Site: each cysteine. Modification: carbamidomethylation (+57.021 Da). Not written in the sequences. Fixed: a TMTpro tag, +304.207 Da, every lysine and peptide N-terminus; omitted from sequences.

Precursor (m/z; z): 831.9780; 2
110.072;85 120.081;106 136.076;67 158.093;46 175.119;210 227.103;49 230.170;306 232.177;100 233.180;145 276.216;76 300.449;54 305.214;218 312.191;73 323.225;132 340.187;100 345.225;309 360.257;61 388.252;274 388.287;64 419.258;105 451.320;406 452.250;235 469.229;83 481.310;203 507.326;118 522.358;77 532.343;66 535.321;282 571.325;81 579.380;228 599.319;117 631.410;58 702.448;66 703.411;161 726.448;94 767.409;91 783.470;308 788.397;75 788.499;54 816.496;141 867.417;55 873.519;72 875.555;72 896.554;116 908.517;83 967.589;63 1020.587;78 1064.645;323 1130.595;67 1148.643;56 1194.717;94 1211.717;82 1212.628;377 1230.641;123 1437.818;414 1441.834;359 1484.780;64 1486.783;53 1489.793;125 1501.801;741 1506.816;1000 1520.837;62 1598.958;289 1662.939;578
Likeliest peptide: M(+15.99)FPALGFGAK (high)
Modified residues: oxidation on M1 | Share of listed intensity explained: 31% | Bond coverage: 9 of 9 | Neutral mass: 1661.941 Da | Stretches of unproven order: none
Annotated peaks: 451.32 -> y1 | 522.36 -> y2 | 579.38 -> y3 | 726.45 -> y4 | 783.47 -> y5 | 896.55 -> y6 | 967.59 -> y7 | 1064.65 -> y8 | 1211.72 -> y9 | 452.25 -> b1 | 599.32 -> b2 | 767.41 -> b4 | 535.32 -> b2-CH4SO | 703.41 -> b4-CH4SO | 816.50 -> b5-CH4SO | 873.52 -> b6-CH4SO | 1020.59 -> b7-CH4SO | 1148.64 -> b9-CH4SO | 571.33 -> a2 | 120.08 -> imm F | 305.21 -> cleaved tag

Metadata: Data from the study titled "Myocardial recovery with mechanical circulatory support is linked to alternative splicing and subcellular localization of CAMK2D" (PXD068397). Origin (species): Homo sapiens. The peptides come from proteins digested with trypsin. What were the spectra measured on? Q Exactive HF-X. The software merged each recognised isotope cluster into one peak at charge 1.